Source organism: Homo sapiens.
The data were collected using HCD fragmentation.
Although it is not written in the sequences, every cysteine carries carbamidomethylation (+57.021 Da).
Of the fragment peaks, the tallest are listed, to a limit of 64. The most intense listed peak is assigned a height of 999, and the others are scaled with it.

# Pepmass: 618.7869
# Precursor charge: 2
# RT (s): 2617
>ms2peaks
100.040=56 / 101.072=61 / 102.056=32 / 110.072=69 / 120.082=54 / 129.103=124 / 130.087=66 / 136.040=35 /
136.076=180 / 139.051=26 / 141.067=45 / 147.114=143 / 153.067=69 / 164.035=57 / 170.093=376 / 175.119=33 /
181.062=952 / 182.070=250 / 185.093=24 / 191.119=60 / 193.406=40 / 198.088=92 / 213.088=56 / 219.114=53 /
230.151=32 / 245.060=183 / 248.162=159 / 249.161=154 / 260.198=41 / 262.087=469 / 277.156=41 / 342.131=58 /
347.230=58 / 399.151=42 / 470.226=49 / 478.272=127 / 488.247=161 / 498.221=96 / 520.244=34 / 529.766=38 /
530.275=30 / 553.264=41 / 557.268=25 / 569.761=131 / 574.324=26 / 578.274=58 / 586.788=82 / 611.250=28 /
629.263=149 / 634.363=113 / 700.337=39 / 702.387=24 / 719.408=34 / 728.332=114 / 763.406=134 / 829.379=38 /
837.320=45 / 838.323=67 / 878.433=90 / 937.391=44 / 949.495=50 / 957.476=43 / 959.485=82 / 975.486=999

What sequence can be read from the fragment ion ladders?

Neutral precursor mass: 1235.559 Da, from m/z 618.7869 at charge 2+.

y ladder (C-terminus first), start = water + proton (19.018):
y1 147.114: +128.096 = K
y2 248.162: +101.048 = T
y3 347.230: +99.068 = V
y4 478.272: +131.042 = M
y ion 634.363: +156.091 = possibly R, or G + V (order not shown)
y ion 763.406: +129.043 = E
y ion 878.433: +115.027 = D
y ion 975.486: +97.053 = P
Spacing between the final y ion and MH+: 261.08 = possibly C(+57.02) + T, or M(+15.99) + N (order not shown)

What the steps support is <261.08>PDE<156.091>MVTK; they leave the rest open.

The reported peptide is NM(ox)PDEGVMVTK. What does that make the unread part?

Gap 261.08 -> NM(ox) (261.078)
Gap 156.091 -> GV (156.090)
The whole peptide comes to 1235.553 Da, against 1235.559 measured.

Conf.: very strong, 99%
Ion assignments: E immonium 102.056, y1-H2O+ 129.103, y1-NH3+ 130.087, y1+ 147.114, b2-CH4SO+ 198.088, y2-H2O+ 230.151, b2-NH3+ 245.060, y2+ 248.162, b2+ 262.087, internal PDE 342.131, y3+ 347.230, internal PDEG 399.151, y4+ 478.272, y9++ 488.247, internal PDEGV 498.221, precursor-CH4SO++ 586.788, internal PDEGVM 629.263, y6+ 634.363, y7+ 763.406, y8+ 878.433, y9-H2O+ 957.476, y9+ 975.486